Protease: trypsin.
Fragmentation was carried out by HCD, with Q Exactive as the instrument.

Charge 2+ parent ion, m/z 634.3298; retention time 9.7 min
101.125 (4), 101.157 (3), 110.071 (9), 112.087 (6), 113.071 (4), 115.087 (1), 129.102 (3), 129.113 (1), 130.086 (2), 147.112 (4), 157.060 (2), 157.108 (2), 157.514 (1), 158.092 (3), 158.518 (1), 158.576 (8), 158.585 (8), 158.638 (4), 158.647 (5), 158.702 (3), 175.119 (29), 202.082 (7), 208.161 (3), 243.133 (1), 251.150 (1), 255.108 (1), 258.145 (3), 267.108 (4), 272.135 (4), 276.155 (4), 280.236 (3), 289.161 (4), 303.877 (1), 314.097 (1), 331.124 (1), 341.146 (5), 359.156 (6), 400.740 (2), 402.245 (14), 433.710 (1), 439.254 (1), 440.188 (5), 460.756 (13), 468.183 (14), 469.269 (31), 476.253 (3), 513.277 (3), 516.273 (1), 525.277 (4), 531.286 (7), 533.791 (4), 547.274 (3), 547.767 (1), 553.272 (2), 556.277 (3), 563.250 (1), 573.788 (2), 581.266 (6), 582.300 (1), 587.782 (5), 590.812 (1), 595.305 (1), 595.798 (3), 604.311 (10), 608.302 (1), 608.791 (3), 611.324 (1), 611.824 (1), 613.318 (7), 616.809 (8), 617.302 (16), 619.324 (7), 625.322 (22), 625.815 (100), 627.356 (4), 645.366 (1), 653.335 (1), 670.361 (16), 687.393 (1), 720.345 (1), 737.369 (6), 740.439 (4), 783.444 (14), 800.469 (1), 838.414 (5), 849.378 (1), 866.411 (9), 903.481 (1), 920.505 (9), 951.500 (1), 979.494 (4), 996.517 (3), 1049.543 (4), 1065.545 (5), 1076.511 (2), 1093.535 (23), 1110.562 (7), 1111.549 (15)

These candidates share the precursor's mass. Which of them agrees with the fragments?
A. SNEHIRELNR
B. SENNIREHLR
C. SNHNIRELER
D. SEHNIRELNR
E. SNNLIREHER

Answer: A
The number of matched b and y ions is 20 for A, 6 for B, 6 for C, 16 for D and 6 for E.

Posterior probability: 0.99
Assignments: 175.119 [y1] | 289.161 [y2] | 402.245 [y3] | 531.286 [y4] | 687.393 [y5] | 800.469 [y6] | 400.740 [y6++] | 469.269 [y7++] | 533.791 [y8++] | 590.812 [y9++] | 202.082 [b2] | 331.124 [b3] | 468.183 [b4] | 581.266 [b5] | 737.369 [b6] | 866.411 [b7] | 433.710 [b7++] | 979.494 [b8] | 1093.535 [b9] | 547.274 [b9++] | 157.108 [y1-H2O] | 158.092 [y1-NH3] | 272.135 [y2-NH3] | 513.277 [y4-H2O] | 670.361 [y5-NH3] | 783.444 [y6-NH3] | 920.505 [y7-NH3] | 460.756 [y7-NH3++] | 1049.543 [y8-NH3] | 525.277 [y8-NH3++] | 582.300 [y9-NH3++] | 314.097 [b3-NH3] | 720.345 [b6-NH3] | 849.378 [b7-NH3] | 1076.511 [b9-NH3] | 440.188 [a4] | 553.272 [a5] | 838.414 [a7] | 951.500 [a8] | 1065.545 [a9] | 625.322 [parent-H2O++] | 625.815 [parent-NH3++] | 243.133 [internal-EL] | 251.150 [internal-HI] | 267.108 [internal-EH] | 110.071 [Imm-H] | 112.087 [Imm-R-NH3] | 129.113 [Imm-R]